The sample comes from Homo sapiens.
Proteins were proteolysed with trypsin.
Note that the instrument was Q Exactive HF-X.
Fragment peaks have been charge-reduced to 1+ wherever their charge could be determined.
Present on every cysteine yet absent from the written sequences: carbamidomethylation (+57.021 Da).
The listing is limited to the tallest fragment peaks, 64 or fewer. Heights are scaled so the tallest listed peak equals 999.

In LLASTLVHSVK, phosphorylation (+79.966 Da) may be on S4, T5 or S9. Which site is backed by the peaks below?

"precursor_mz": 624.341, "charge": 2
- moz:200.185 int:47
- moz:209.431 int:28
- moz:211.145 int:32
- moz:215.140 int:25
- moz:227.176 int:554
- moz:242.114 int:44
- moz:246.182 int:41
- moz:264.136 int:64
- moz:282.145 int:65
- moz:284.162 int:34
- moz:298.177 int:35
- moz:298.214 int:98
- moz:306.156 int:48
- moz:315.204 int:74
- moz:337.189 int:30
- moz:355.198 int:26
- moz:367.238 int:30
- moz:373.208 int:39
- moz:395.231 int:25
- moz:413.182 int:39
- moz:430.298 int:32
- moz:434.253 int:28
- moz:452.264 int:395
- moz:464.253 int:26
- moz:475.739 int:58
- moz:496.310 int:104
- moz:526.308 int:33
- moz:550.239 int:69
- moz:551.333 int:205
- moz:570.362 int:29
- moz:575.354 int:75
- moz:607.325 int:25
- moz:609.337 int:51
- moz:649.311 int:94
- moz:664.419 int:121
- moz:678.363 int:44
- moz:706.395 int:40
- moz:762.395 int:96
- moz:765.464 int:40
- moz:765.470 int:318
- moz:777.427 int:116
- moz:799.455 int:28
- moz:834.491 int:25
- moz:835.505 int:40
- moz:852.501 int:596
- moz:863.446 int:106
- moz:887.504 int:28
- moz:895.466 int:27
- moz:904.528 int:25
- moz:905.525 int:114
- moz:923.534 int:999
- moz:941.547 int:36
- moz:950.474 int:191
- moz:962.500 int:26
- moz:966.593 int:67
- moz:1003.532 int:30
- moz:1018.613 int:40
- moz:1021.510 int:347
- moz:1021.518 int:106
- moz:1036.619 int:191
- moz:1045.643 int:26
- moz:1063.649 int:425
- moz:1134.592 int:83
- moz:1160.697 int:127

Evidence: y4 at 550.239, y5 at 649.311 and y6 at 762.395. Fits S9. Does not fit T5. y5 at 649.311, y6 at 762.395 and y7 at 863.446 can be explained by S9 but not by S4. The peptide is LLASTLVHS(ph)VK, with the modification on S9.

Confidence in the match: secure, 99%
Peaks accounted for:
246.182 → y2 +VK
413.182 → y3 +S(ph)
550.239 → y4 +H
649.311 → y5 +V
762.395 → y6 +L
863.446 → y7 +T
950.474 → y8 +S
475.739 → y8++
1021.510 → y9 +A
1134.592 → y10 +L
227.176 → b2 +LL
298.214 → b3 +A
835.505 → b8
315.204 → y3-H3PO4
452.264 → y4-H3PO4
551.333 → y5-H3PO4
664.419 → y6-H3PO4
765.464 → y7-H3PO4
852.501 → y8-H3PO4
923.534 → y9-H3PO4
1036.619 → y10-H3PO4
367.238 → b4-H2O
904.528 → b9-H3PO4
575.354 → precursor-H3PO4++
215.140 → internal TL
373.208 → internal LAST